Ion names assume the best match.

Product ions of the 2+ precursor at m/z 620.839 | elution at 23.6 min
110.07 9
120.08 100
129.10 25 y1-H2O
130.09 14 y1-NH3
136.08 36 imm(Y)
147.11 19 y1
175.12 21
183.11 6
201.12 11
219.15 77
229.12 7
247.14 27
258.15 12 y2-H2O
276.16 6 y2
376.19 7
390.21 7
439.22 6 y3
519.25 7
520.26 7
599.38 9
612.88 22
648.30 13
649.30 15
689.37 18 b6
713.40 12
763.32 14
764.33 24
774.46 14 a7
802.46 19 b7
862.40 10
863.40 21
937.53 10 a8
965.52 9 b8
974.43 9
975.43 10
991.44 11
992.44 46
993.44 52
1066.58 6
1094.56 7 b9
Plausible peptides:
* RQALGYIYEK, 90%
Modified residues: none | Molecular formula: C57H89N15O16 | Cleavages seen: 4 of 9
Likely also present: FVEVDEEQSR (2+, m/z 619.29): y1 175.12, b2 247.14, b3 376.19, y3 390.21, y4 519.25, y5 648.30, y6 763.32, y7 862.40, y8 991.44

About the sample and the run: organism=Triticum aestivum. Sample details: material: protoplasts; genotype: transient expression of TaSGT1-GFP; treatment: bait TaSGT1-GFP; time: 16 h after transfection; extract: immunoprecipitation eluate. Digestion: trypsin. Note that fragmentation was by HCD.